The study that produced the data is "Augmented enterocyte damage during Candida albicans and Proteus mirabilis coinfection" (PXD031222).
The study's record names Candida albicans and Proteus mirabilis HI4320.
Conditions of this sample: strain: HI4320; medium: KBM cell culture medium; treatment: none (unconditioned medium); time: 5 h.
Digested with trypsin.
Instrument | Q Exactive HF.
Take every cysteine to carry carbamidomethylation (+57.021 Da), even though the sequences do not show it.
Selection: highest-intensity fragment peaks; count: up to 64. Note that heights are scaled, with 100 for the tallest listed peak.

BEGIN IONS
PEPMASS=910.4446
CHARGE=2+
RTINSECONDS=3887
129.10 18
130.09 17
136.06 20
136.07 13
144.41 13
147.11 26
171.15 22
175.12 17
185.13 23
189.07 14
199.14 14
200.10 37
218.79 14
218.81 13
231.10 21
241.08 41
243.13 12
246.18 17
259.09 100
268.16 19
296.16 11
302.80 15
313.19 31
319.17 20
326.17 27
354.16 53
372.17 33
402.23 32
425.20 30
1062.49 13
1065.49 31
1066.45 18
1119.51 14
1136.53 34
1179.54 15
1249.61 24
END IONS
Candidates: {"EEIAQLAADNNNQYVK": "fairly confident"}
Mods: none; Elemental formula: C77H122N22O29; Monoisotopic mass: 1818.8748 Da; Precursor error: -0.1 ppm; Matched intensity: 66%; From protein: Acyl-[acyl-carrier-protein]--UDP-N-acetylglucosamine O-acyltransferase (lpxA, B4F258); Organism: Proteus mirabilis; Precursor neutral mass: 1818.875 Da; Residues whose order the peaks leave open: A4-Q5, A8-Y14
Annotated peaks: 147.11 (y1), 246.18 (y2), 1065.49 (y9), 1136.53 (y10), 1249.61 (y11), 259.09 (b2), 372.17 (b3), 129.10 (y1-H2O), 130.09 (y1-NH3), 1119.51 (y10-NH3), 241.08 (b2-H2O), 354.16 (b3-H2O), 425.20 (b4-H2O), 231.10 (a2), 185.13 (int IA), 200.10 (int AQ), 243.13 (int EI), 313.19 (int IAQ), 136.07 (immonium Y)